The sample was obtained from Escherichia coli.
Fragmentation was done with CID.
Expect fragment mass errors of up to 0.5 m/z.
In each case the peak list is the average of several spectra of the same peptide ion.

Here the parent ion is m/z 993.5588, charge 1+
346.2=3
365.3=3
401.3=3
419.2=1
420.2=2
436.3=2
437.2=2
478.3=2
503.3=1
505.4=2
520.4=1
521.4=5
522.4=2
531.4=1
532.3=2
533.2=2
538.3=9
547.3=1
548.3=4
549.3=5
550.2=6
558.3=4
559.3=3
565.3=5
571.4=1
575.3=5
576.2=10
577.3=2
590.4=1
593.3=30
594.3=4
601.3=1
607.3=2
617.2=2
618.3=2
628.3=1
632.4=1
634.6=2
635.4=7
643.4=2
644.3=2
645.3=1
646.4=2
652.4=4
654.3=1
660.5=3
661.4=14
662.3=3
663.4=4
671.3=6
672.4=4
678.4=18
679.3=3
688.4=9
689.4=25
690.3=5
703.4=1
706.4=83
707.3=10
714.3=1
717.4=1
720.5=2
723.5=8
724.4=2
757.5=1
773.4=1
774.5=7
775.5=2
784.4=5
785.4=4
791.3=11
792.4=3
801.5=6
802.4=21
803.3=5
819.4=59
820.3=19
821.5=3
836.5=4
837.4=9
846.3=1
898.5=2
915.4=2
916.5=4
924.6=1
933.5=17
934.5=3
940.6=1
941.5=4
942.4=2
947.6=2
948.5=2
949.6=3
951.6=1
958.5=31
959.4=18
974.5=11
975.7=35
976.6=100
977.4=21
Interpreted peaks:
- y4, 538.3
- y6 +AN, 723.5
- y7 +N, 837.4
- b6, 593.3
- b7 +I, 706.4
- b8 +I, 819.4
- b7-H2O, 688.4
- a7, 678.4
- precursor-NH3, 976.6
- b6 M+1, 594.3
- b7 M+1, 707.3
- y6 M+1, 724.4
- b8 M+1, 820.3
What it could be:
* GVNANHIIR 0.99
Formula: C42H72N16O12
Calculated monoisotopic mass: 992.5516 Da
Source protein: Glycerol kinase (glpK, P0A6F3)